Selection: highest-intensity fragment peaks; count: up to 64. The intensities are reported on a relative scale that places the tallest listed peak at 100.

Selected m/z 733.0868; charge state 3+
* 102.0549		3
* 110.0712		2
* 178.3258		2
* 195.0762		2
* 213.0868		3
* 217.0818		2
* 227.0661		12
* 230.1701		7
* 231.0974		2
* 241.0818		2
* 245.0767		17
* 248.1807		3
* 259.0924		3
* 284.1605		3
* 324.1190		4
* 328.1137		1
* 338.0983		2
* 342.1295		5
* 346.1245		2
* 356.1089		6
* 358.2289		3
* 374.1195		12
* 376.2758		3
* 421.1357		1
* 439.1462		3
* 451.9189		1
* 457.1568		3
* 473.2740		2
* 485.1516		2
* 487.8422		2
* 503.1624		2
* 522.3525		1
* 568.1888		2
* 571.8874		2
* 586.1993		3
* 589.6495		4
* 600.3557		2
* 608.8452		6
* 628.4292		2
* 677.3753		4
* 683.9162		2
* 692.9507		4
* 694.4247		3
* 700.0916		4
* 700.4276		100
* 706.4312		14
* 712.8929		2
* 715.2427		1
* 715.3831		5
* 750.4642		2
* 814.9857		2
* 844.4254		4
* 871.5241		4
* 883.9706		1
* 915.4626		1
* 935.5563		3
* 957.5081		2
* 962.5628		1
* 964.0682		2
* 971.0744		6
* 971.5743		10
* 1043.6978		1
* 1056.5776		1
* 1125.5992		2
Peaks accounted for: 376.28 = y1 +K[TMT6plex], 487.84 = y4(2+) +LQK[TMT6plex], 358.23 = b1 +[TMT6plex]-Q, 600.36 = b3 +LE, 715.38 = b4 +D, 844.43 = b5 +E, 957.51 = b6 +L, 1056.58 = b7 +V, 1043.70 = y5-H3PO4, 522.35 = y5-H3PO4(2+), 571.89 = y6-H3PO4(2+), 628.43 = y7-H3PO4(2+), 692.95 = y8-H3PO4(2+), 750.46 = y9-H3PO4(2+), 814.99 = y10-H3PO4(2+), 871.52 = y11-H3PO4(2+), 1125.60 = b8-H3PO4, 700.43 = parent-H3PO4(3+), 217.08 = internal ED-CO, 227.07 = internal ED-H2O, 245.08 = internal ED, 356.11 = internal EDE-H2O, 374.12 = internal EDE, 102.05 = imm. E, 230.17 = tag ion
Possible sequences:
1. [TMT6plex]-QLEDELVS[Phospho]LQK[TMT6plex]K[TMT6plex]	firm, 99%
PTMs: a TMT 6/10/11-plex tag on the N-terminus, phosphorylation on S8, a TMT 6/10/11-plex tag on K11 and a TMT 6/10/11-plex tag on K12; Chemical formula: C86[13C]12H169N19[15N]3O31P; Cleavages seen: 8 of 11; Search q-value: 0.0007; Source protein: Tropomyosin alpha-1 chain (Tpm1, P58771); Position in protein: 38-49; Species: Mus musculus

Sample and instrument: The biological source of the sample is Mus musculus. Experimental condition: strain: C57BL/6J; material: quadriceps muscle; extract: TiO2 phosphopeptide enrichment (acetyl-lysine flow-through); sex: male; mixed groups: young, aged, aged + Corylin, pooled reference. Peptides were produced with trypsin as the protease. Analysis was carried out on Orbitrap Fusion Lumos.